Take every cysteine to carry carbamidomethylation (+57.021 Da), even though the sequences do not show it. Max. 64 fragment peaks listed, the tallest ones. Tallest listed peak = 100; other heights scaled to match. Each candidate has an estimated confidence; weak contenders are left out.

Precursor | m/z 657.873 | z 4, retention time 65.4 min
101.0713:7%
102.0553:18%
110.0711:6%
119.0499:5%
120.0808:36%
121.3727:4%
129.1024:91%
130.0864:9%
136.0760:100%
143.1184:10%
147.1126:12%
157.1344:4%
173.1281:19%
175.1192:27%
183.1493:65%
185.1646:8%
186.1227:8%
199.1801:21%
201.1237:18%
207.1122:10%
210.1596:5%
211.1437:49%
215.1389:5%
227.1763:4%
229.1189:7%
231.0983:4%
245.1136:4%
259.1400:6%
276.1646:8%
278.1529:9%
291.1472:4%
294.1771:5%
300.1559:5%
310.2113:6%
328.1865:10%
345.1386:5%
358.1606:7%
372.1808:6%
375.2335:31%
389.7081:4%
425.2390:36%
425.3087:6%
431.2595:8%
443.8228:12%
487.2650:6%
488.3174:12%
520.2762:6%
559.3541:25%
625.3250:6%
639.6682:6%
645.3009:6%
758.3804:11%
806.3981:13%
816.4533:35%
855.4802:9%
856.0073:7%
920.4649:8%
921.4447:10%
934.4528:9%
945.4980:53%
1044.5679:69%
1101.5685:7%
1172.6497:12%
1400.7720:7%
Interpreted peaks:
175.1192  y1
276.1646  y2
375.2335  y3
488.3174  y4
559.3541  y5
816.4533  y8
945.4980  y9
1044.5679  y10
1172.6497  y11
1400.7720  y13
855.4802  y16++
186.1227  b2
806.3981  b7
259.1400  y2-NH3
625.3250  b6-H2O
173.1281  internal VT-CO
183.1493  internal LP-CO
201.1237  internal VT
211.1437  internal LP
215.1389  internal LT
229.1189  internal DI
310.2113  internal PLV
328.1865  internal LVD
345.1386  internal TQD
425.2390  internal PLVD
101.0713  Q immonium
102.0553  E immonium
136.0760  Y immonium
Putative peptide: GKLTQDYLPLVDIKVEGAEALVTR [very high, 99%]
Modifications: none; Chemical formula: C118H198N30O37; Calculated mass: 2627.4534 Da; Share of listed intensity explained: 64%; Backbone bonds with an ion: 13 of 23; Source protein: Large ribosomal subunit protein uL6 (rplF, A0A0B7H039); Position in protein: 31-54; Stretches of unproven order: G1-K2, L3-Y7, P9-V11, D12-I13, G17-E19

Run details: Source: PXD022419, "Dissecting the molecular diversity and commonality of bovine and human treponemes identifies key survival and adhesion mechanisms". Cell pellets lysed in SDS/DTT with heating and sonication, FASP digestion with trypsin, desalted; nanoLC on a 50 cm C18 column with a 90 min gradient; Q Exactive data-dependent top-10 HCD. The peptides result from digestion with trypsin. Spectra from Q Exactive.